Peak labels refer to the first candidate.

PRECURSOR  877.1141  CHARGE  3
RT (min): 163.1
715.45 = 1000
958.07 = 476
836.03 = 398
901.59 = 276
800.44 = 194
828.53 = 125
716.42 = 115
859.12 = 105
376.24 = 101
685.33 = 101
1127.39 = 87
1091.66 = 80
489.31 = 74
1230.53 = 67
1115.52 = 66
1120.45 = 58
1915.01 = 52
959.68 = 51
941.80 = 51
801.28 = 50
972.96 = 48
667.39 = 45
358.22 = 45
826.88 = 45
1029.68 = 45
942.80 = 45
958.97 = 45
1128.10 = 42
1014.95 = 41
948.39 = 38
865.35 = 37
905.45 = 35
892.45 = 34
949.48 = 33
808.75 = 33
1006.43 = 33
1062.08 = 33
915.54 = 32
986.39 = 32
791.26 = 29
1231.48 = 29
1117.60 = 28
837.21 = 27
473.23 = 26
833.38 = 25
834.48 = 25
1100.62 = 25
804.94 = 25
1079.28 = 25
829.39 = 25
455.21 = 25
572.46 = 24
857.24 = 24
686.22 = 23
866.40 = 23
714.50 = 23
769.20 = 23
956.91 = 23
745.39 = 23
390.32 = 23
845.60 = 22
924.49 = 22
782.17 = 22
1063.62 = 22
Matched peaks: 376.24 y(1) | 489.31 y(2) | 715.45 y(4) | 828.53 y(5) | 959.68 y(6) | 915.54 y(13)^2 | 972.96 y(14)^2 | 1029.68 y(15)^2 | 1079.28 y(16)^2 | 473.23 b(6) | 685.33 b(8) | 800.44 b(9) | 836.03 b(16)^2 | 901.59 b(17)^2 | 1915.01 b(18) | 958.07 b(18)^2 | 1006.43 b(19)^2 | 1127.39 b(21)^2 | 455.21 b(6)-H2O | 667.39 b(8)-H2O | 826.88 b(16)-H2O^2 | 892.45 b(17)-H2O^2 | 1062.08 b(20)-H2O^2 | 686.22 b(8) 13C | 716.42 y(4) 13C | 801.28 b(9) 13C | 829.39 y(5) 13C
Peptide: TAAASAVLDPEEEWEAMLPELK(tmt)
ID confidence: 90%
Molecular formula: C114[13C]4H186N25[15N]O39S
Mass error: +0.3 ppm
Intensity explained: 73%
Cleavages seen: 10 of 21
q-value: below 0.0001
Protein match: Condensin complex subunit 1 (NCAPD2, Q15021)
Neutral mass: 2628.320 Da
Residues whose order the peaks leave open: T1-A6, P10-A16

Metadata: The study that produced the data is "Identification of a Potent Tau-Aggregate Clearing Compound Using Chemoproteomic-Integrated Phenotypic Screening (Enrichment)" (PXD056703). Organism of origin: Homo sapiens. The sample: strain: SH-SY5Y; material: cell lysate; extract: streptavidin enrichment of probe-labelled proteins. The digest was prepared with trypsin. Data were collected with CID fragmentation on Orbitrap Fusion Lumos. Fragments were measured at unit resolution, so match them within 0.5 m/z.